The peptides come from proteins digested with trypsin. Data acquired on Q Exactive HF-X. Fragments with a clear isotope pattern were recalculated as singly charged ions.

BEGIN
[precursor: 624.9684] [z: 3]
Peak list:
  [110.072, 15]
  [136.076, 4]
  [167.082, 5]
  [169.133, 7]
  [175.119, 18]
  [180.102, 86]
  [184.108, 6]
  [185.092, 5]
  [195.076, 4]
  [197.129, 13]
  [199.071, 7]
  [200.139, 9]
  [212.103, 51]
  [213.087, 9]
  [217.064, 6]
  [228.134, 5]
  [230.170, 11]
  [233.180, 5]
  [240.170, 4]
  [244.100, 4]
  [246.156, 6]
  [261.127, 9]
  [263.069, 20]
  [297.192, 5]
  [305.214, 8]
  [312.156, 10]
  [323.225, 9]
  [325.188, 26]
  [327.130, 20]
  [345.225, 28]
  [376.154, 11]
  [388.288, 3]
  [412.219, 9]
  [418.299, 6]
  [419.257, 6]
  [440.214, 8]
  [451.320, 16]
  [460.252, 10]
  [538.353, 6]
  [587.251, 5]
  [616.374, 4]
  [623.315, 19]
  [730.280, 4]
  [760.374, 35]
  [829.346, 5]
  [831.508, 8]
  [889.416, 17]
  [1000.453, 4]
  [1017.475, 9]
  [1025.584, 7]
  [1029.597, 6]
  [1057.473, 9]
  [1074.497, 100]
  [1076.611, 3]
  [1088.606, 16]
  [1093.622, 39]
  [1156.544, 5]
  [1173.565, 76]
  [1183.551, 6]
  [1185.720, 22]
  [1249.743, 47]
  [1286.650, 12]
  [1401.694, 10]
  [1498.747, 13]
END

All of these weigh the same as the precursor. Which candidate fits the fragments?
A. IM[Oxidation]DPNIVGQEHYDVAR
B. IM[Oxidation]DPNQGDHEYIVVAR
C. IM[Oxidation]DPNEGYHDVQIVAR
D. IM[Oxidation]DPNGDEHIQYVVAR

A - IM[Oxidation]DPNIVGQEHYDVAR. For the b and y ions, the match counts are 14 for A, 7 for B, 7 for C and 7 for D.

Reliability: 0.99
Explained peaks:
110.072 immonium H
136.076 immonium Y
175.119 y1
184.108 internal-PN-28
185.092 internal-DP-28
197.129 b2-64
200.139 internal-NI-28
212.103 internal-PN
213.087 internal-DP
228.134 internal-NI
246.156 y2
261.127 b2
263.069 internal-M[Oxidation]D
312.156 b3-64
325.188 internal-PNI
327.130 internal-DPN
345.225 y3
376.154 b3
440.214 internal-DPNI
460.252 y4
587.251 b5
623.315 y5
760.374 y6
889.416 y7
1000.453 y8-17
1017.475 y8
1057.473 y9-17
1074.497 y9
1156.544 y10-17
1173.565 y10
1286.650 y11